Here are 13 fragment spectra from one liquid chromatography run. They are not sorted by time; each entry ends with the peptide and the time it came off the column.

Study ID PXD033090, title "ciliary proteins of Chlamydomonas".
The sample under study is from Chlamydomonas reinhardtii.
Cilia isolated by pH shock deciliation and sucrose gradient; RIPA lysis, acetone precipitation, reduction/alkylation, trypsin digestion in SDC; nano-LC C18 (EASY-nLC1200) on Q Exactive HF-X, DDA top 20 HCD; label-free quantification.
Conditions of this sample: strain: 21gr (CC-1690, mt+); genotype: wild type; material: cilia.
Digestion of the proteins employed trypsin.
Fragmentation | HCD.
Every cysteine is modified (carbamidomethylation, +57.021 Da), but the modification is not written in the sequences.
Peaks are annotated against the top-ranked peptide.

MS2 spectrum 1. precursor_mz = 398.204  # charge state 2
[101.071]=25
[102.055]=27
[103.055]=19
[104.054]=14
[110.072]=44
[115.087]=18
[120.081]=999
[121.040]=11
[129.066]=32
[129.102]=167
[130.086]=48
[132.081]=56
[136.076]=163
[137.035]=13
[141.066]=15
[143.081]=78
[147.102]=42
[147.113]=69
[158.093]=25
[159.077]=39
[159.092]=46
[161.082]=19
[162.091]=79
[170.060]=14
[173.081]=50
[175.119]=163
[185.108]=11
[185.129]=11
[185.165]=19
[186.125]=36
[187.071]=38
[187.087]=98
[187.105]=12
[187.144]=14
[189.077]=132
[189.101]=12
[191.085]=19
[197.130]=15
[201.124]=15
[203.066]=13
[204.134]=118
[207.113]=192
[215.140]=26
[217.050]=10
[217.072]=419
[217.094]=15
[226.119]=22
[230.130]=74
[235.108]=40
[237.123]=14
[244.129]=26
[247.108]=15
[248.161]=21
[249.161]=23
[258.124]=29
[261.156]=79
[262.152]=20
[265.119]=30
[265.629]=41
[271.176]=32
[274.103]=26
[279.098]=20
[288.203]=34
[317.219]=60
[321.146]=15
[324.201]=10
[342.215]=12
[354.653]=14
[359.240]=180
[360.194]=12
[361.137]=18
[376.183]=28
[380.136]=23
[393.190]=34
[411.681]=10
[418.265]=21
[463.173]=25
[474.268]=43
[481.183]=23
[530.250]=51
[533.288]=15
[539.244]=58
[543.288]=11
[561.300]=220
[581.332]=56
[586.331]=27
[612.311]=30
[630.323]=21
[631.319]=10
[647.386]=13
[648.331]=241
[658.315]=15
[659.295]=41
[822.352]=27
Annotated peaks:
  175.12 y1 +R
  288.20 y2 +L
  359.24 y3 +A
  474.27 y4 +D
  561.30 y5 +S
  648.33 y6 +S
  235.11 b2 +FS
  158.09 y1-NH3
  271.18 y2-NH3
  342.22 y3-NH3
  543.29 y5-H2O
  630.32 y6-H2O
  217.09 b2-H2O
  207.11 a2
  159.08 int. DA-CO
  185.13 int. AL
  187.07 int. DA
  203.07 int. SD
  274.10 int. SDA
  361.14 int. SSDA
  120.08 F immonium
Best candidate: FSSDALR
Reliability: 99%
Alternatives: none
tR = 14.7 min

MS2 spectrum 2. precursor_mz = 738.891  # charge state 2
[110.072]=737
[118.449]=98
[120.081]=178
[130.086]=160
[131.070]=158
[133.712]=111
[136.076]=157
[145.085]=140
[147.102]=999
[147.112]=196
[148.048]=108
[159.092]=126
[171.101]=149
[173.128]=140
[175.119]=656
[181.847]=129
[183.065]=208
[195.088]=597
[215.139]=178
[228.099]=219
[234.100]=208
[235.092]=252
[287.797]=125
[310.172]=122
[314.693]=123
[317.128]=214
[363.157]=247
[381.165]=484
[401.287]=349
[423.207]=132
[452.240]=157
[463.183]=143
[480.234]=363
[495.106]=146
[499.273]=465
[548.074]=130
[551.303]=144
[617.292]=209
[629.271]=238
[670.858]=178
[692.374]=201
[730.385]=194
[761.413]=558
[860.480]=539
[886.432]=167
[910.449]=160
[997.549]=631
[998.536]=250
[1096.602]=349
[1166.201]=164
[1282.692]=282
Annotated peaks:
  175.12 y1 +R
  401.29 y3 +LL
  761.41 y7
  860.48 y8 +V
  997.55 y9 +H
  499.27 y9^2+
  1096.60 y10 +V
  1282.69 y11 +W
  195.09 b2 +HG
  381.17 b3 +W
  480.23 b4 +V
  617.29 b5 +H
  363.16 b3-H2O
  886.43 b8-H2O
  452.24 a4
  110.07 H immonium
  159.09 W immonium
Best candidate: HGWVHVSTGDLLR
Reliability: 99%
Alternatives: none
tR = 76.8 min

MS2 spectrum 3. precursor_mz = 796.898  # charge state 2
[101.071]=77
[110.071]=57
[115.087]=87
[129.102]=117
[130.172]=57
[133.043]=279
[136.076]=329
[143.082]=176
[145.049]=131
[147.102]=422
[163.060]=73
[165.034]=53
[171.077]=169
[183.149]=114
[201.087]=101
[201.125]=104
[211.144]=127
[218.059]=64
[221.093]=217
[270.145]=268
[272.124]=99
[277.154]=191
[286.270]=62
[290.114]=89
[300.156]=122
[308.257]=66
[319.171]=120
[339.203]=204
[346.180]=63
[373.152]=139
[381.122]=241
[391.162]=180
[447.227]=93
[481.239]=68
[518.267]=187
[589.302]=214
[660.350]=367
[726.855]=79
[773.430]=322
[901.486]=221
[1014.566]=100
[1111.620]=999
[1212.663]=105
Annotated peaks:
  346.18 y3 +GNR
  447.23 y4 +T
  518.27 y5 +A
  589.30 y6 +A
  660.35 y7 +A
  773.43 y8 +L
  901.49 y9 +Q
  1014.57 y10 +L
  1111.62 y11 +P
  1212.66 y12 +T
  221.09 b2 +YG
  381.12 b3 +C
  115.09 int. AA-CO
  143.08 int. AA
  183.15 int. PL-CO
  211.14 int. PL
  218.06 int. GC
  339.20 int. PLQ
  101.07 Q immonium
  133.04 C(cam) immonium
  136.08 Y immonium
Best candidate: YGCTPLQLAAATGNR
Reliability: 99%
Alternatives: none
tR = 87.3 min

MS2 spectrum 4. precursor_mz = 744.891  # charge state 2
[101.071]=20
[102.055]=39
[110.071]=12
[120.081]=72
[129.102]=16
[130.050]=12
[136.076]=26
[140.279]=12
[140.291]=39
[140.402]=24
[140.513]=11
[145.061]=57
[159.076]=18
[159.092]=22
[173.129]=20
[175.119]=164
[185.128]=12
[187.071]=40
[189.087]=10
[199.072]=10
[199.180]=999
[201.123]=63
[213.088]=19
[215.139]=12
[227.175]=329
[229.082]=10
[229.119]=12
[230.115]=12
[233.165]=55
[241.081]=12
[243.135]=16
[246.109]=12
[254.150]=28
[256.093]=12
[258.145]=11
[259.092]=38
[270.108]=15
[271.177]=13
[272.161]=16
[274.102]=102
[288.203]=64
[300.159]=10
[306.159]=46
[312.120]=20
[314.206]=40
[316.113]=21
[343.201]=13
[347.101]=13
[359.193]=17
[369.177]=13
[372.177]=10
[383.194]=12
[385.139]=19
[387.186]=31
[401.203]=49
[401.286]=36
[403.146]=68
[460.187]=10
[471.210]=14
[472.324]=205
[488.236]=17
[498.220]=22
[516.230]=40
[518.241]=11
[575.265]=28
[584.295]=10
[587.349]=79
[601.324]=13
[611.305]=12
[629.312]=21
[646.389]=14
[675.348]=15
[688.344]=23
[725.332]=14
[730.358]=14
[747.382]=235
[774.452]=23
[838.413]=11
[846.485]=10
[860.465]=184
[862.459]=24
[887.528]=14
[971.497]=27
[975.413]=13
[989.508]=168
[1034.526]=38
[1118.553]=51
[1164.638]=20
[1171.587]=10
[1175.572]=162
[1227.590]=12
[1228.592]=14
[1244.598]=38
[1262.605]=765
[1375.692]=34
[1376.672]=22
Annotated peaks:
  175.12 y1 +R
  288.20 y2 +L
  401.29 y3 +L
  472.32 y4 +A
  587.35 y5 +D
  747.38 y6 +C
  860.47 y7 +L
  989.51 y8 +E
  1118.55 y9 +E
  1175.57 y10 +G
  1262.61 y11 +S
  1375.69 y12 +I
  688.34 y12^2+
  227.18 b2 +II
  314.21 b3 +S
  629.31 b6 +GEE
  271.18 y2-NH3
  730.36 y6-NH3
  971.50 y8-H2O
  1244.60 y11-H2O
  611.31 b6-H2O
  199.18 a2
  145.06 int. SG
  159.08 int. GE-CO
  173.13 int. IS-CO
  185.13 int. AL
  187.07 int. GE
  201.12 int. IS
  215.14 int. EL-CO
  241.08 int. EE-H2O
  243.14 int. EL
  256.09 int. SGE-H2O
  258.15 int. ISG
  259.09 int. EE
  274.10 int. SGE
  316.11 int. GEE
  347.10 int. CDA
  372.18 int. EEL
  387.19 int. ISGE
  403.15 int. SGEE
  460.19 int. LCDA
  102.06 E immonium
Best candidate: IISGEELCDALLR
Reliability: 99%
Alternatives: none
tR = 112.7 min

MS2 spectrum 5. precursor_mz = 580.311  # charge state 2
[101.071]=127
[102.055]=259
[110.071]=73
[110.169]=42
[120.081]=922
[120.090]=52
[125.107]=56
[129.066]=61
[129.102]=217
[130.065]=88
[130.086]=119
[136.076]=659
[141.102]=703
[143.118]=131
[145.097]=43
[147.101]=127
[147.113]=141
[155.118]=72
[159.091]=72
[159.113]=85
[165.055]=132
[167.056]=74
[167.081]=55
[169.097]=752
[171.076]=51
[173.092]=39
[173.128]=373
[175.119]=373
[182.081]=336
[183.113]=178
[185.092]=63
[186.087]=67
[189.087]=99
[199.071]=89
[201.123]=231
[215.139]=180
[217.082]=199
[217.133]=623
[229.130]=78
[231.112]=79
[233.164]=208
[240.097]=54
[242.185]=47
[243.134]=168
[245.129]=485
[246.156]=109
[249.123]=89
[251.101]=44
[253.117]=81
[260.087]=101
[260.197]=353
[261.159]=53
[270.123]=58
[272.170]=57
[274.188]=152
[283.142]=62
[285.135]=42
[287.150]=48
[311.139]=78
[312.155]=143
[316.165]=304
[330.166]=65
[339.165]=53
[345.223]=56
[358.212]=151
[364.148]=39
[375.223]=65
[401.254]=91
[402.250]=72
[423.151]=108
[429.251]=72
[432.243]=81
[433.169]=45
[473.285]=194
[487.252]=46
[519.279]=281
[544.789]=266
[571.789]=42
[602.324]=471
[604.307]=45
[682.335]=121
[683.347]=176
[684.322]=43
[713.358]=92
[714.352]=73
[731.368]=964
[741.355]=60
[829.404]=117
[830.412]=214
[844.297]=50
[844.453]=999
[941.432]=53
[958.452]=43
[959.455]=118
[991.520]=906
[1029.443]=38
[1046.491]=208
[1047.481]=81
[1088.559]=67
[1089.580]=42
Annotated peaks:
  175.12 y1 +R
  246.16 y2 +A
  345.22 y3 +V
  473.29 y4 +Q
  602.32 y5 +E
  731.37 y6 +E
  844.45 y7 +L
  991.52 y8 +F
  544.79 y9^2+ +P
  169.10 b2 +AP
  316.17 b3 +F
  429.25 b4 +L
  229.13 y2-NH3
  713.36 y6-H2O
  141.10 a2
  401.25 a4
  571.79 prec-NH3^2+
  215.14 int. LE-CO
  217.13 int. PF-CO
  233.16 int. FL-CO
  243.13 int. LE
  245.13 int. PF
  261.16 int. FL
  358.21 int. PFL
  487.25 int. PFLE
  101.07 Q immonium
  102.06 E immonium
  120.08 F immonium
Best candidate: APFLEEQVAR
Reliability: 99%
Alternatives: none
Looks chimeric with: LSEFYSGDIK/2 at m/z 579.79, with y1 147.11, b2 201.12, y2 260.20, b3 330.17, y3 375.22, y4 432.24, y5 519.28, y6 682.34, y7 829.40, y8 958.45
tR = 61.3 min

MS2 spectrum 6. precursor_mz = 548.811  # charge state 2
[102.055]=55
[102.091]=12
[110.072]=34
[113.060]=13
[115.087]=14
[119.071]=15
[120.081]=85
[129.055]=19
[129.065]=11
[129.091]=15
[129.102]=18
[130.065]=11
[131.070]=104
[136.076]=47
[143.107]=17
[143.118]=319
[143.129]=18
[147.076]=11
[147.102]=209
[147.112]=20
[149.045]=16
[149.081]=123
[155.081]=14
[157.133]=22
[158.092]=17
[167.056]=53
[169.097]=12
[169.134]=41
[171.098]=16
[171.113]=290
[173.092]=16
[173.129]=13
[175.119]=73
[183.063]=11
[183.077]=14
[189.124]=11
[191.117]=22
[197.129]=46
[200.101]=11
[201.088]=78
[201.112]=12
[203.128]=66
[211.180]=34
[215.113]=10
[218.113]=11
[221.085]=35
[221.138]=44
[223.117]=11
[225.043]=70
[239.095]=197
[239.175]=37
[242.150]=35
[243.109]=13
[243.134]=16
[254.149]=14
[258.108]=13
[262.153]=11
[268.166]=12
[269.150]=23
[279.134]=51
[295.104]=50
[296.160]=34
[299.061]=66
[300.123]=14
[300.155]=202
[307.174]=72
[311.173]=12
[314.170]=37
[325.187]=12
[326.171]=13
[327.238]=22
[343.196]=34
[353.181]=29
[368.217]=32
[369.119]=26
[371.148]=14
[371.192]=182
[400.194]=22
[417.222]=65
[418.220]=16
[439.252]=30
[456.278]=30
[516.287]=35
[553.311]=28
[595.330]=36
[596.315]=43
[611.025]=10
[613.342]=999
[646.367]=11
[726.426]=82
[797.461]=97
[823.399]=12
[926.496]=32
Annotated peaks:
  175.12 y1 +R
  417.22 y5
  516.29 y6 +V
  613.34 y7 +P
  307.17 y7^2+
  726.43 y8 +L
  797.46 y9 +A
  171.11 b2 +GL
  300.16 b3 +E
  371.19 b4 +A
  158.09 y1-NH3
  400.19 y5-NH3
  596.32 y7-NH3
  353.18 b4-H2O
  143.12 a2
  343.20 a4
  129.07 int. GA
  169.13 int. PV-CO
  173.09 int. EA-CO
  183.08 int. EA-H2O
  197.13 int. PV
  201.09 int. EA
  243.11 int. GGGA
  243.13 int. LE
  254.15 int. PVG
  296.16 int. LEA-H2O
  311.17 int. PVGG
  314.17 int. LEA
  102.06 E immonium
Best candidate: GLEALPVGGGAR
Reliability: 99%
Alternatives: none
tR = 60.7 min

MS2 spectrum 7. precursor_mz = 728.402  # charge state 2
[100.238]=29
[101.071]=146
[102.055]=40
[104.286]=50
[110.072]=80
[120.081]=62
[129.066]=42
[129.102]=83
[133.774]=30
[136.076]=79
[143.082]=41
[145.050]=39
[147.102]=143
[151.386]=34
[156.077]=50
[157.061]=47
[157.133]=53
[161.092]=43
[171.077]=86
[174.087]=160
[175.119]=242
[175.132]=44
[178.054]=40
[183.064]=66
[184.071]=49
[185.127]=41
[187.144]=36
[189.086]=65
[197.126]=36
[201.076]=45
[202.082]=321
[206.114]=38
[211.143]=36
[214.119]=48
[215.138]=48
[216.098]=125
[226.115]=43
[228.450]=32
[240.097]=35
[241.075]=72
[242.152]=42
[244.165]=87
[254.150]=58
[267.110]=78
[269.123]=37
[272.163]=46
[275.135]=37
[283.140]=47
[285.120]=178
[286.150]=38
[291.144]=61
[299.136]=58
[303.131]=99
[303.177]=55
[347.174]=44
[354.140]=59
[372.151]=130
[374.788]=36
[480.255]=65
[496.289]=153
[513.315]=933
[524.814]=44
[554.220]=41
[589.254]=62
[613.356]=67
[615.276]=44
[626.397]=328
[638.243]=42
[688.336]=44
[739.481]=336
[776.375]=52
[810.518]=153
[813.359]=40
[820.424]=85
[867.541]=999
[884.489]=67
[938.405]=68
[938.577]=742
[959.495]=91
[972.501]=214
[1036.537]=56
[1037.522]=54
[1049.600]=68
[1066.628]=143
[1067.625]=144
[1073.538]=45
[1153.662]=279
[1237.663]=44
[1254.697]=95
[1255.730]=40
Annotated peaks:
  175.12 y1 +R
  303.18 y3 +GA
  513.32 y5 +PL
  626.40 y6 +L
  739.48 y7 +L
  810.52 y8 +A
  867.54 y9 +G
  938.58 y10 +A
  1066.63 y11 +Q
  1153.66 y12 +S
  202.08 b2 +NS
  303.13 b3 +T
  589.25 b6 +SQA
  286.15 y3-NH3
  496.29 y5-NH3
  1049.60 y11-NH3
  184.07 b2-H2O
  285.12 b3-H2O
  372.15 b4-H2O
  174.09 a2
  275.14 a3
  129.07 int. AG
  157.13 int. AL-CO
  161.09 int. ST-CO
  171.08 int. ST-H2O
  185.13 int. AL
  189.09 int. ST
  211.14 int. LP
  216.10 int. SQ
  242.15 int. GAL
  101.07 Q immonium
  1067.63 y11 isotope
Best candidate: NSTSQAGALLPLGAR
Reliability: 99%
Alternatives: none
tR = 86.0 min

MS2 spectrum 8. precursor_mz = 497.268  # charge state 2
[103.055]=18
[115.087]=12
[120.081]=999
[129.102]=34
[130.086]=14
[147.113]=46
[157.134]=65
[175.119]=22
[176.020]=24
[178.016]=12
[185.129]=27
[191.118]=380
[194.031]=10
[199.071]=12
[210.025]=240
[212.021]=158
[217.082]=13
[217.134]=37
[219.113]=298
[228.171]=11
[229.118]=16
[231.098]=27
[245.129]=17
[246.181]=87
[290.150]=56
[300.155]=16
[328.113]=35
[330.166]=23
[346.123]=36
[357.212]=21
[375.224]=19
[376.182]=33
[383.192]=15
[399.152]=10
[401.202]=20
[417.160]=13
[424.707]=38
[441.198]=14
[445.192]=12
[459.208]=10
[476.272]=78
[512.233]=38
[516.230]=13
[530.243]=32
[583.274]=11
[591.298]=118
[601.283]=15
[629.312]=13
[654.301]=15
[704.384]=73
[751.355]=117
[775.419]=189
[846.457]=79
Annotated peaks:
  147.11 y1 +K
  246.18 y2 +V
  375.22 y3 +E
  476.27 y4 +T
  591.30 y5 +D
  704.38 y6 +I
  775.42 y7 +A
  846.46 y8 +A
  219.11 b2 +FA
  290.15 b3 +A
  129.10 y1-H2O
  130.09 y1-NH3
  228.17 y2-H2O
  357.21 y3-H2O
  191.12 a2
  157.13 int. AI-CO
  185.13 int. AI
  199.07 int. DT-H2O
  217.08 int. DT
  229.12 int. ID
  231.10 int. TE
  300.16 int. AID
  328.11 int. DTE-H2O
  330.17 int. IDT
  346.12 int. DTE
  401.20 int. AIDT
  445.19 int. DTEV
  459.21 int. IDTE
  120.08 F immonium
Best candidate: FAAIDTEVK
Reliability: 99%
Alternatives: none
tR = 45.3 min

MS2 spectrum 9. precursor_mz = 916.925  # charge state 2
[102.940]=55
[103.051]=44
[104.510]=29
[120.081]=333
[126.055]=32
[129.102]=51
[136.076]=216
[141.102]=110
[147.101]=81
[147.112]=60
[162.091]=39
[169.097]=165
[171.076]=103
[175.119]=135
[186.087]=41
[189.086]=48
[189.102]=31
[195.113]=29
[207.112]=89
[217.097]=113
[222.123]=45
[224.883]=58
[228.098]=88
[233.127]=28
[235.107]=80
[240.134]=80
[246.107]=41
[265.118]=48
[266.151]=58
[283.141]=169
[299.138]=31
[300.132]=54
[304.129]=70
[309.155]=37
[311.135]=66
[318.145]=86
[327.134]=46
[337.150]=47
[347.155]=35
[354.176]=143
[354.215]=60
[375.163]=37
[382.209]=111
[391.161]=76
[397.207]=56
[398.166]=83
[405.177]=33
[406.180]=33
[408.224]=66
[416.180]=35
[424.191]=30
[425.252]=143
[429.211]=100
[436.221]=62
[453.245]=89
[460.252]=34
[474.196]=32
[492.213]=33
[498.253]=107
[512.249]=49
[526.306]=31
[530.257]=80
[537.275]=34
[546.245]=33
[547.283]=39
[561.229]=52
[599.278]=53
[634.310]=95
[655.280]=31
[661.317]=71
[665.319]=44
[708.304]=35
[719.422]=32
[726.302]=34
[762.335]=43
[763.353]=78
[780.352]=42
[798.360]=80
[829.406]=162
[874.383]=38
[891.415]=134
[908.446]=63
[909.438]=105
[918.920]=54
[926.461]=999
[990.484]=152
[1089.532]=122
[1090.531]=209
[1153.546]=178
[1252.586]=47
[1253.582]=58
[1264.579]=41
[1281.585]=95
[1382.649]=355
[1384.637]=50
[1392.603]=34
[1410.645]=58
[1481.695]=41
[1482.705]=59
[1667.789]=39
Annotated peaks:
  147.11 y1 +K
  397.21 y3 +SY
  498.25 y4 +T
  661.32 y5 +Y
  829.41 y7 +PA
  926.46 y8 +P
  1252.59 y10 +YY
  1410.65 y12 +GT
  235.11 b2 +FS
  129.10 y1-H2O
  908.45 y8-H2O
  909.44 y8-NH3
  217.10 b2-H2O
  318.15 b3-H2O
  405.18 b4-H2O
  726.30 b7-H2O
  207.11 a2
  228.10 int. TSG-H2O
  246.11 int. TSG
  266.15 int. PPA
  347.16 int. TSGT
  429.21 int. YPPA
  530.26 int. PPAYT
  120.08 F immonium
  136.08 Y immonium
  1253.58 y10 isotope
Best candidate: FSTSGTYYPPAYTSYK
Reliability: 99%
Alternatives: none
tR = 93.4 min

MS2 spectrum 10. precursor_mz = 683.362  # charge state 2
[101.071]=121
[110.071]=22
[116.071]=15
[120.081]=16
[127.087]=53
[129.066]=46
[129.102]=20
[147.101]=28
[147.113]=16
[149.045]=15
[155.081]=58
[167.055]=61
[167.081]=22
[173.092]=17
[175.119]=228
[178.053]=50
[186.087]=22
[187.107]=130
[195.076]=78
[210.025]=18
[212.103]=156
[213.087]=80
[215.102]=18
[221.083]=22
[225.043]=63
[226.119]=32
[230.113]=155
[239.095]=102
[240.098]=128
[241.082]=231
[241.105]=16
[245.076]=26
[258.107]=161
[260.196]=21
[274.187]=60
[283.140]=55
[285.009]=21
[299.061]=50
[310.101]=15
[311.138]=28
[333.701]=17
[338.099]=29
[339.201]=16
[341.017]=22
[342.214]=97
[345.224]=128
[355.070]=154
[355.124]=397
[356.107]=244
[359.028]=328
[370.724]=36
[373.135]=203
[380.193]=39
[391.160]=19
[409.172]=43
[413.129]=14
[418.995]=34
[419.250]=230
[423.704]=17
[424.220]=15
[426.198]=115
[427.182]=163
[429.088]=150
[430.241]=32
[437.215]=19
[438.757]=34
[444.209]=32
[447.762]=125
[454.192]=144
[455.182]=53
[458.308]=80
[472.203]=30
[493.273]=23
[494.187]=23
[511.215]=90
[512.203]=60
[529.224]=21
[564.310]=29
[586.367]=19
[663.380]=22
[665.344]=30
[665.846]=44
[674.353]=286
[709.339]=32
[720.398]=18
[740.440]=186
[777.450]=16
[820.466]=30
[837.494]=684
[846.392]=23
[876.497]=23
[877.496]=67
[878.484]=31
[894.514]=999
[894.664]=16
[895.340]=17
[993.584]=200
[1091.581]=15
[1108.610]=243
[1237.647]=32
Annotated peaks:
  175.12 y1 +R
  274.19 y2 +V
  345.22 y3 +A
  458.31 y4 +L
  586.37 y5 +Q
  342.21 y6^2+ +P
  740.44 y7 +G
  370.72 y7^2+
  837.49 y8 +P
  419.25 y8^2+
  894.51 y9 +G
  447.76 y9^2+
  993.58 y10 +V
  1108.61 y11 +D
  1237.65 y12 +E
  258.11 b2 +QE
  373.14 b3 +D
  472.20 b4 +V
  529.22 b5 +G
  333.70 y6-NH3^2+
  820.47 y8-NH3
  877.50 y9-NH3
  1091.58 y11-NH3
  240.10 b2-H2O
  241.08 b2-NH3
  355.12 b3-H2O
  356.11 b3-NH3
  454.19 b4-H2O
  455.18 b4-NH3
  511.22 b5-H2O
  512.20 b5-NH3
  101.07 a1
  230.11 a2
  444.21 a4
  674.35 prec-H2O^2+
  127.09 int. GP-CO
  155.08 int. GP
  187.11 int. DV-CO
  212.10 int. GPG
  215.10 int. DV
  226.12 int. PQ
  245.08 int. ED
  283.14 int. GPQ
  339.20 int. PQL
  380.19 int. PGPQ
  493.27 int. PGPQL
  564.31 int. PGPQLA
Best candidate: QEDVGPGPQLAVR
Reliability: 99%
Alternatives: none
tR = 54.0 min

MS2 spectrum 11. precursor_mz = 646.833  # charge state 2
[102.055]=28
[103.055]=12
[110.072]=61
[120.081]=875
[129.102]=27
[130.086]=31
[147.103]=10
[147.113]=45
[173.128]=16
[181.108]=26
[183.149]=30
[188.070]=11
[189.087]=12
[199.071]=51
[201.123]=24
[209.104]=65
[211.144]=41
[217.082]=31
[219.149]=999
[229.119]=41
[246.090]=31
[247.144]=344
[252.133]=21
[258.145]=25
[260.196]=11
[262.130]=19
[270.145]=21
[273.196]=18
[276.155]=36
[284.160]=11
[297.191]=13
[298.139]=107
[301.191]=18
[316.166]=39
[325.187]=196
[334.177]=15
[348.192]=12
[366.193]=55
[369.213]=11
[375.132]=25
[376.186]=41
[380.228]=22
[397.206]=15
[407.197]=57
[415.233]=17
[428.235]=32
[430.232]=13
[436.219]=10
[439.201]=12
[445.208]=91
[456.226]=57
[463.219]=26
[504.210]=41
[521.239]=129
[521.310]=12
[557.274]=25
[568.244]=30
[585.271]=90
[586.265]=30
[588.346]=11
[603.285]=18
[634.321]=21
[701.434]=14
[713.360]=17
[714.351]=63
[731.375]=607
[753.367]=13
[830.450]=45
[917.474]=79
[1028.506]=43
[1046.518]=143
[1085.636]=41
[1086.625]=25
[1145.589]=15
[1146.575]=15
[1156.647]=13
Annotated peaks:
  147.11 y1 +K
  276.16 y2 +E
  407.20 y3 +M
  521.24 y4 +N
  634.32 y5 +L
  731.38 y6 +P
  366.19 y6^2+
  830.45 y7 +V
  917.47 y8 +S
  1046.52 y9 +E
  1145.59 y10 +V
  247.14 b2 +FV
  376.19 b3 +E
  463.22 b4 +S
  129.10 y1-H2O
  130.09 y1-NH3
  258.15 y2-H2O
  504.21 y4-NH3
  713.36 y6-H2O
  714.35 y6-NH3
  1028.51 y9-H2O
  445.21 b4-H2O
  219.15 a2
  348.19 a3
  183.15 int. PL-CO
  189.09 int. ES-CO
  199.07 int. ES-H2O
  201.12 int. VE-CO
  211.14 int. PL
  217.08 int. ES
  229.12 int. VE
  246.09 int. NM
  284.16 int. SVP
  325.19 int. PLN
  375.13 int. NME
  456.23 int. PLNM
  585.27 int. PLNME
  102.06 E immonium
  120.08 F immonium
Best candidate: FVESVPLNMEK
Reliability: 99%
Alternatives: none
tR = 89.1 min

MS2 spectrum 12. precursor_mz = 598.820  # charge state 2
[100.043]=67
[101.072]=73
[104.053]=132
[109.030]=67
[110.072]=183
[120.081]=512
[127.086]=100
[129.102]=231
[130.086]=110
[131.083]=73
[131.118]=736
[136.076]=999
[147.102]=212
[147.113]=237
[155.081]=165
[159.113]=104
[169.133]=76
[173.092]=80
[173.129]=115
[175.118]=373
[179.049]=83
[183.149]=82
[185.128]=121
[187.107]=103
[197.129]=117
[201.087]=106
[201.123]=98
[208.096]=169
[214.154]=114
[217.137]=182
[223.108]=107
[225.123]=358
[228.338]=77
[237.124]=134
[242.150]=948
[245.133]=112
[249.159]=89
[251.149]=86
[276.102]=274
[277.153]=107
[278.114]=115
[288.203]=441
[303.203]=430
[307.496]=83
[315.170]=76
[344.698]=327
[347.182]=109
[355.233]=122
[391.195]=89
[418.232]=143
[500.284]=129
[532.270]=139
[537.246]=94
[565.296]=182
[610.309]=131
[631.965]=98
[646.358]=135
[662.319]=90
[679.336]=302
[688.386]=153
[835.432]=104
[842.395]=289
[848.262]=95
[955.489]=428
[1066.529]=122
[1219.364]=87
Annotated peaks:
  147.11 y1 +K
  303.20 y3 +GV
  418.23 y4 +D
  565.30 y5 +F
  679.34 y6 +N
  842.40 y7 +Y
  955.49 y8 +L
  242.15 b2 +LQ
  355.23 b3 +L
  129.10 y1-H2O
  130.09 y1-NH3
  662.32 y6-NH3
  1066.53 y9-NH3
  225.12 b2-NH3
  500.28 b4-H2O
  214.15 a2
  249.16 int. LY-CO
  277.15 int. LY
  278.11 int. YN
  391.20 int. LYN
  101.07 Q immonium
  120.08 F immonium
  136.08 Y immonium
Best candidate: LQLYNFDGVK
Reliability: 99%
Alternatives: none
tR = 102.9 min

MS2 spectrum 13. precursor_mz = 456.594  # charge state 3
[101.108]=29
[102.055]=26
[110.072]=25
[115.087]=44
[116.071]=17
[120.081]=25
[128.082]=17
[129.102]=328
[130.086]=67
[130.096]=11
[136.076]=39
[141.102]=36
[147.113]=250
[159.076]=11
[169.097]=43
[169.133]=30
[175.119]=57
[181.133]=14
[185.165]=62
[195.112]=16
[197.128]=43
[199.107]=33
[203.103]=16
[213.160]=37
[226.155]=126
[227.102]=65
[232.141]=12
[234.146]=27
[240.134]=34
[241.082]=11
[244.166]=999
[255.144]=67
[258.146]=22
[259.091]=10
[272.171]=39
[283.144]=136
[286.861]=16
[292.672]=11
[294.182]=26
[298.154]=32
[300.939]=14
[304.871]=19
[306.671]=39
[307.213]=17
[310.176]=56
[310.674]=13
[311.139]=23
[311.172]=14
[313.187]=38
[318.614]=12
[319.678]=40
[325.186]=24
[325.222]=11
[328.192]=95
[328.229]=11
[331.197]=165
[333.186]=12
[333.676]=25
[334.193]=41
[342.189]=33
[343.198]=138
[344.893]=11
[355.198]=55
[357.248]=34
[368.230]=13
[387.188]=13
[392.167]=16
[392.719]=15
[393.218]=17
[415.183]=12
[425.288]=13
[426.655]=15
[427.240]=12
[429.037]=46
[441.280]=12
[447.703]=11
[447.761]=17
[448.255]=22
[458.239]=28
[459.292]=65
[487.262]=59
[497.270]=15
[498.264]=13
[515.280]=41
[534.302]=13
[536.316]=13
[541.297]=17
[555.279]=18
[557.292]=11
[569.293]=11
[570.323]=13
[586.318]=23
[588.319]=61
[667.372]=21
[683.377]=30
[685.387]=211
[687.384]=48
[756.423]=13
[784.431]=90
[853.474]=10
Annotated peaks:
  147.11 y1 +K
  234.15 y2 +S
  331.20 y3 +P
  459.29 y4 +K
  685.39 y6 +PE
  343.20 y6^2+
  756.42 y7 +A
  853.47 y8 +P
  427.24 y8^2+
  129.10 b2^2+ +KK
  515.28 b4 +EE
  258.15 b4^2+
  306.67 b5^2+ +P
  683.38 b6 +A
  342.19 b6^2+
  130.09 y1-NH3
  313.19 y3-H2O
  441.28 y4-H2O
  570.32 y5-H2O
  667.37 y6-H2O
  334.19 y6-H2O^2+
  368.23 b3-H2O
  497.27 b4-H2O
  298.15 b5-NH3^2+
  333.19 b6-H2O^2+
  333.68 b6-NH3^2+
  101.11 a1
  355.20 int. PEK
  387.19 int. KEE
  102.06 E immonium
Best candidate: KKEEPAPEKPSK
Reliability: 90%
Alternatives: none
tR = 2.8 min